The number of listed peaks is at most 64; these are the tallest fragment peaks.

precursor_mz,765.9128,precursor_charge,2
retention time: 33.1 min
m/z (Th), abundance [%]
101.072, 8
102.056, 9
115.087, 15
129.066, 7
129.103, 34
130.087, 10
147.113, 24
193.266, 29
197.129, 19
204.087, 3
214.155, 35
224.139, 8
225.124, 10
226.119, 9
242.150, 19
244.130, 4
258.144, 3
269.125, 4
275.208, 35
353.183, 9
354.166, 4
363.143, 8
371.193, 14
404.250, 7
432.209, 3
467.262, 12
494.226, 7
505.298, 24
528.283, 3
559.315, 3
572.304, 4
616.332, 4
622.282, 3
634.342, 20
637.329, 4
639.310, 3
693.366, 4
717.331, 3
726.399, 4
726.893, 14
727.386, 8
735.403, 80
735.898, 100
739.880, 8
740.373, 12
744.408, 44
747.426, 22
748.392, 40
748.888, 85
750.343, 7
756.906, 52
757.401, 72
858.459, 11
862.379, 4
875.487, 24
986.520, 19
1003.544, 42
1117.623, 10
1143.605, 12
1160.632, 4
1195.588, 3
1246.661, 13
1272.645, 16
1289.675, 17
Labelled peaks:
* 101.072 = a1
* 102.056 = imm(E)
* 129.103 = y1-H2O
* 130.087 = y1-NH3
* 147.113 = y1
* 214.155 = a2
* 224.139 = b2-H2O
* 225.124 = b2-NH3
* 242.150 = b2
* 258.144 = internal EK
* 275.208 = y2
* 353.183 = b3-H2O
* 354.166 = b3-NH3
* 371.193 = b3
* 404.250 = y3
* 505.298 = y4
* 528.283 = b4
* 572.304 = y9-NH3++
* 616.332 = y5-H2O
* 634.342 = y5
* 639.310 = b5-NH3
* 693.366 = y11-NH3++
* 747.426 = y6
* 756.906 = prec-H2O++
* 757.401 = prec-NH3++
* 858.459 = y7-NH3
* 875.487 = y7
* 986.520 = y8-NH3
* 1003.544 = y8
* 1143.605 = y9-NH3
* 1160.632 = y9
* 1272.645 = y10-NH3
* 1289.675 = y10
Putative peptide: QLER(cit)QQLETEKK
Reliability: confident
Not ruled out: none found
Precursor error: +4.0 ppm
Share of listed intensity explained: 51%
Bonds covered: 10 of 11
Protein match: Ezrin (EZR, P15311)
Organism: Homo sapiens
Neutral mass: 1529.811 Da

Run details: Derived from Homo sapiens. Peptides were produced with trypsin as the protease. These are HCD spectra.